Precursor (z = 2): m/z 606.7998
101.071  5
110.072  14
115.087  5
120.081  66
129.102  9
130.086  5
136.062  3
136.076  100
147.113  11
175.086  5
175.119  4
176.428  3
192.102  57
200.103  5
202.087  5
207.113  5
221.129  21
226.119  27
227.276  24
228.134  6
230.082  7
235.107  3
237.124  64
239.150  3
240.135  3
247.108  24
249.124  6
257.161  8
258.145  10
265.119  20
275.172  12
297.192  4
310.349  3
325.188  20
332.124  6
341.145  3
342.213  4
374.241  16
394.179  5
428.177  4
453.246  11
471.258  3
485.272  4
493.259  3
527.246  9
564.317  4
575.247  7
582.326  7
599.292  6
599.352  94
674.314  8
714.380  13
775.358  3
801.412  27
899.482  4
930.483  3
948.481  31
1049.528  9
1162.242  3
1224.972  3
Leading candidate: YTFSDPQVQK
Certainty: 99%
Modified residues: none; Molecular formula: C55H81N13O18; Monoisotopic mass: 1211.5823 Da; Precursor mass error: +2.3 ppm; Observed mass: 1211.585 Da; Residues whose order the peaks leave open: P6-Q7
Identified fragments:
  101.071 immonium Q
  120.081 immonium F
  129.102 y1-H2O+
  130.086 y1-NH3+
  136.076 immonium Y
  147.113 y1+
  207.113 int FS-CO
  221.129 int TF-CO
  226.119 int PQ
  228.134 int QV
  235.107 int FS
  237.124 a2+
  247.108 b2-H2O+
  249.124 int TF
  257.161 y2-H2O+
  258.145 y2-NH3+
  265.119 b2+
  275.172 y2+
  325.188 int PQV
  341.145 int DPQ
  374.241 y3+
  394.179 b3-H2O+
  428.177 int SDPQ
  453.246 int PQVQ
  485.272 y4-NH3+
  582.326 y5-NH3+
  599.352 y5+
  714.380 y6+
  801.412 y7+
  948.481 y8+
  1049.528 y9+

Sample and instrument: Protease for the digest: trypsin. Fragmentation by HCD.